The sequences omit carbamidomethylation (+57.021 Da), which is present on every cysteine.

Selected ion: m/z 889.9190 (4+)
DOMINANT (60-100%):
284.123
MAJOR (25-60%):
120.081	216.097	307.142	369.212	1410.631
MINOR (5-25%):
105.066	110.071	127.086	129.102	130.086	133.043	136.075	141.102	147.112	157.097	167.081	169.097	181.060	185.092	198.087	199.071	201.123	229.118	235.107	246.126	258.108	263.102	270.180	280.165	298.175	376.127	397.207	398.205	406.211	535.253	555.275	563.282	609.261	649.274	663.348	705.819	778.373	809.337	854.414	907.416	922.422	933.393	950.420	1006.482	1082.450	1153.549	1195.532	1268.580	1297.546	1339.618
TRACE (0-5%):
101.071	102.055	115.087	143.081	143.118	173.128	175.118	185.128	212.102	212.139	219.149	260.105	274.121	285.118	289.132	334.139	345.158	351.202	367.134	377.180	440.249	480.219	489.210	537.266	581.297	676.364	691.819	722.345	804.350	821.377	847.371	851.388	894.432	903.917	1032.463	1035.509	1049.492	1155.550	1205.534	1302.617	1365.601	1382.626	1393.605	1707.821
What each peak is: none
Peptide candidates: no reliable match
Measured neutral mass: 3555.647 Da

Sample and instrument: Origin (species): Rattus norvegicus. Recorded for this sample: method: nanoLC-MS/MS, data-dependent acquisition, label-free. The sample was digested using trypsin.